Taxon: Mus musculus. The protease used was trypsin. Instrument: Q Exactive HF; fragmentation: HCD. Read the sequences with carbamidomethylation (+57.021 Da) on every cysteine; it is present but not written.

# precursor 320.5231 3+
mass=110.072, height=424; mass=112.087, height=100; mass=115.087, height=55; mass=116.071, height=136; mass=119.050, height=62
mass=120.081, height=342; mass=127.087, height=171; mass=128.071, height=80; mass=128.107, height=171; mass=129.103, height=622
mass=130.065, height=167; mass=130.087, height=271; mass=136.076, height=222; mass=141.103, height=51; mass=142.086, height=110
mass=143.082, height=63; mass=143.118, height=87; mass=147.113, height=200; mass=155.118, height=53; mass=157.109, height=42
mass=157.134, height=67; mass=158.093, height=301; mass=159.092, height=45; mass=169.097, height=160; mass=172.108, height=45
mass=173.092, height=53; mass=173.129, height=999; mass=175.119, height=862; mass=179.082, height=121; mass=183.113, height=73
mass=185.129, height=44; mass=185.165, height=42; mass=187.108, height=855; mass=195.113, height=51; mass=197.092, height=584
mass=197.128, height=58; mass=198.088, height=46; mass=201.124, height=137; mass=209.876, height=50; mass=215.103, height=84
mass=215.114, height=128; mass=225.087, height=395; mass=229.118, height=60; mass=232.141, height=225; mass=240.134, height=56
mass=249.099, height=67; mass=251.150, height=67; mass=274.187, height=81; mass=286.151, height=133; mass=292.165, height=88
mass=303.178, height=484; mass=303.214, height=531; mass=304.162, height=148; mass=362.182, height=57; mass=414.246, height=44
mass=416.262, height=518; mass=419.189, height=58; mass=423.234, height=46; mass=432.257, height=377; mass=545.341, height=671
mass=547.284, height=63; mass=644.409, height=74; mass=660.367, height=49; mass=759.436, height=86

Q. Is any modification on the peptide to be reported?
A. No reportable modification.

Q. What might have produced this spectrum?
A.
1. SIDVIEKR | high, 99%

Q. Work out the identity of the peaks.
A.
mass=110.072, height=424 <n/a>; mass=112.087, height=100 <imm R-NH3>; mass=115.087, height=55 <n/a>; mass=116.071, height=136 <n/a>; mass=119.050, height=62 <n/a>
mass=120.081, height=342 <n/a>; mass=127.087, height=171 <n/a>; mass=128.071, height=80 <n/a>; mass=128.107, height=171 <n/a>; mass=129.103, height=622 <n/a>
mass=130.065, height=167 <n/a>; mass=130.087, height=271 <n/a>; mass=136.076, height=222 <n/a>; mass=141.103, height=51 <n/a>; mass=142.086, height=110 <n/a>
mass=143.082, height=63 <n/a>; mass=143.118, height=87 <n/a>; mass=147.113, height=200 <n/a>; mass=155.118, height=53 <n/a>; mass=157.109, height=42 <y1-H2O>
mass=157.134, height=67 <n/a>; mass=158.093, height=301 <y1-NH3>; mass=159.092, height=45 <n/a>; mass=169.097, height=160 <n/a>; mass=172.108, height=45 <n/a>
mass=173.092, height=53 <n/a>; mass=173.129, height=999 <a2>; mass=175.119, height=862 <y1>; mass=179.082, height=121 <n/a>; mass=183.113, height=73 <b2-H2O>
mass=185.129, height=44 <n/a>; mass=185.165, height=42 <n/a>; mass=187.108, height=855 <n/a>; mass=195.113, height=51 <n/a>; mass=197.092, height=584 <n/a>
mass=197.128, height=58 <n/a>; mass=198.088, height=46 <n/a>; mass=201.124, height=137 <b2>; mass=209.876, height=50 <n/a>; mass=215.103, height=84 <n/a>
mass=215.114, height=128 <n/a>; mass=225.087, height=395 <n/a>; mass=229.118, height=60 <n/a>; mass=232.141, height=225 <n/a>; mass=240.134, height=56 <n/a>
mass=249.099, height=67 <n/a>; mass=251.150, height=67 <n/a>; mass=274.187, height=81 <n/a>; mass=286.151, height=133 <n/a>; mass=292.165, height=88 <n/a>
mass=303.178, height=484 <n/a>; mass=303.214, height=531 <y2>; mass=304.162, height=148 <n/a>; mass=362.182, height=57 <n/a>; mass=414.246, height=44 <y3-H2O>
mass=416.262, height=518 <n/a>; mass=419.189, height=58 <n/a>; mass=423.234, height=46 <n/a>; mass=432.257, height=377 <y3>; mass=545.341, height=671 <y4>
mass=547.284, height=63 <n/a>; mass=644.409, height=74 <y5>; mass=660.367, height=49 <n/a>; mass=759.436, height=86 <y6>

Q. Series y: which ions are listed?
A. y1, y2, y3, y4, y5 and y6.